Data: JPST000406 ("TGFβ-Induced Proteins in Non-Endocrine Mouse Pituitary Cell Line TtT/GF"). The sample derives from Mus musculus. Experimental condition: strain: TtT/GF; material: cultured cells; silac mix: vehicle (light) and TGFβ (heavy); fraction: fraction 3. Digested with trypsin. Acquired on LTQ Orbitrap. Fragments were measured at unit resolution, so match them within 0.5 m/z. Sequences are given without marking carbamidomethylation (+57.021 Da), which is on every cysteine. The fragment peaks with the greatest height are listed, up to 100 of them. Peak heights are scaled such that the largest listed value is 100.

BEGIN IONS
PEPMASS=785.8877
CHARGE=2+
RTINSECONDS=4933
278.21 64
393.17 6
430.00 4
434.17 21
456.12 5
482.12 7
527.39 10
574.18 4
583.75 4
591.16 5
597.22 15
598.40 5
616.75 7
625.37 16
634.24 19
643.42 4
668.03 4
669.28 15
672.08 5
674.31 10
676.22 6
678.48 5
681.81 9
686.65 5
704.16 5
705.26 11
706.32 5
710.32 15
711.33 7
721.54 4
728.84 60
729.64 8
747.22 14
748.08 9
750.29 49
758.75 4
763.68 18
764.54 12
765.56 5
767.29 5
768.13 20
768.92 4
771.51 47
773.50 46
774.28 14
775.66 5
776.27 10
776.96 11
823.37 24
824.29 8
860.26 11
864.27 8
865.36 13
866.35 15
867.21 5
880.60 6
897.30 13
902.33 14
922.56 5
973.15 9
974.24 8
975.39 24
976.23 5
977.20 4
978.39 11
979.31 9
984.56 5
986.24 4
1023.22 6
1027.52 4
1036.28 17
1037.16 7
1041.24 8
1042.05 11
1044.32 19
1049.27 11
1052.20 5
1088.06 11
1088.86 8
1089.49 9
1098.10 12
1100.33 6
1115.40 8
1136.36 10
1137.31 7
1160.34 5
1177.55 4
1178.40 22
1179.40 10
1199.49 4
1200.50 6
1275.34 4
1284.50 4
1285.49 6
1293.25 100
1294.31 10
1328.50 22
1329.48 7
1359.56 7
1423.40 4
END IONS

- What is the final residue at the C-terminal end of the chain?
  R, arginine.

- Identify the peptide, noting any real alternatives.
  1) GGPPFAFVEFEDPR[+6.0201] (near certain, 99%)

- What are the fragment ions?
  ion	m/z
y(2)	278.21
y(3)	393.17
b(5)	456.12
b(6)	527.39
y(5)	669.28
b(7)	674.31
y(12)++	728.84
b(8)	773.50
precursor-H2O++	776.96
y(7)	897.30
b(9)	902.33
y(8)	1044.32
b(10)	1049.27
y(9)	1115.40
b(11)-H2O	1160.34
b(11)	1178.40
b(11) isotope	1179.40
b(12)-H2O	1275.34
b(12)	1293.25
b(12) isotope	1294.31
y(11)	1359.56

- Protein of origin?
  Serine/arginine-rich splicing factor 1 (Srsf1, Q6PDM2), residues 52 to 65.